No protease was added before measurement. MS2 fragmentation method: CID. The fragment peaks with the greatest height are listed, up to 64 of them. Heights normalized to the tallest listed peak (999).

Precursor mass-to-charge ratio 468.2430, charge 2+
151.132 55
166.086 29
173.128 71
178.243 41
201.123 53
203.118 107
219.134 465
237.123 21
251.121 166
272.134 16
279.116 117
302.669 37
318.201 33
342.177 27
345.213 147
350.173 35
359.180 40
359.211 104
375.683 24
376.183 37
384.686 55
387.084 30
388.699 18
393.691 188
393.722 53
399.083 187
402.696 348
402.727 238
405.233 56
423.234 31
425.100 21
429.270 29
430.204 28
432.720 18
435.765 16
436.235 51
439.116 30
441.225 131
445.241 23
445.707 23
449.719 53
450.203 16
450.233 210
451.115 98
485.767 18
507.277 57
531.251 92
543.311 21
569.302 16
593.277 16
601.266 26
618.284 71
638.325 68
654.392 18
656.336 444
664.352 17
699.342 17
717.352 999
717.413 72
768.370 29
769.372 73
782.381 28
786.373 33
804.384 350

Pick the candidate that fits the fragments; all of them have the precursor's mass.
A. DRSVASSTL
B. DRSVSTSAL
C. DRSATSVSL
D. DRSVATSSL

Option C: DRSATSVSL.

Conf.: 0.99
Identified fragments:
  201.12 y(2)-H2O
  219.13 y(2)
  272.13 b(2)
  318.20 y(3)
  350.17 b(7)-H2O^2
  359.18 b(7)^2
  393.69 b(8)-H2O^2
  402.70 b(8)^2
  405.23 y(4)
  430.20 b(4)
  531.25 b(5)
  618.28 b(6)
  664.35 y(7)
  699.34 b(7)-H2O
  717.35 b(7)
  786.37 b(8)-H2O
  804.38 b(8)
Probably co-isolated: FMSQVHSV/2 at m/z 467.73, with b(2) 279.12, y(3) 342.18, y(5) 569.30, b(5) 593.28, y(6) 656.34